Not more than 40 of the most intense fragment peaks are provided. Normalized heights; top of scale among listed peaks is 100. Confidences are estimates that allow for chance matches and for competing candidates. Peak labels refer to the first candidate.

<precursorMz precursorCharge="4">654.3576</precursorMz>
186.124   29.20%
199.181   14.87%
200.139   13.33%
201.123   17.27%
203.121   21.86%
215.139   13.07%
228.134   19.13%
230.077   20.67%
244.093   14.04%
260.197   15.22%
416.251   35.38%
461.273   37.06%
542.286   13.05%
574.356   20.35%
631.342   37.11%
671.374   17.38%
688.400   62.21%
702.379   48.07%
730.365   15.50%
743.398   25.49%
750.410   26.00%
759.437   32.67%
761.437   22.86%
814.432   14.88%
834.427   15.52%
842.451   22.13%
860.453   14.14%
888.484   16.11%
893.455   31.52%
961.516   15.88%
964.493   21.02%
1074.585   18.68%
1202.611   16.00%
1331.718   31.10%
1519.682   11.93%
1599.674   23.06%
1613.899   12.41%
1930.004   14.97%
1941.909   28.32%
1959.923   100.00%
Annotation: y(2) (260.197) | y(4) (461.273) | y(5) (574.356) | y(6) (688.400) | y(7) (759.437) | y(8) (888.484) | b(1) (186.124) | b(6) (743.398) | b(7) (814.432) | b(9) (1074.585) | b(11) (1331.718) | b(13)++ (750.410) | y(6)-NH3 (671.374)
Interpretation: [Carbamidomethyl]-KISELDAFLKEPALNEANLSNLK [80%]
Neutral mass: 2613.401 Da

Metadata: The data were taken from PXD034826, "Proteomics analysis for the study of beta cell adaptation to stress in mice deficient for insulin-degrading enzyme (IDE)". Sample origin: Mus musculus. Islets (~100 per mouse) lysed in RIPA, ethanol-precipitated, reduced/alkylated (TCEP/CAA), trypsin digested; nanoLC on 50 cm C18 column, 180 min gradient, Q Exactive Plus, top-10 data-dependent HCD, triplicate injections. The sample: strain: NOD; material: pancreatic islets. Digestion: trypsin. Where isotope peaks gave a fragment's charge, it was converted to its singly charged m/z.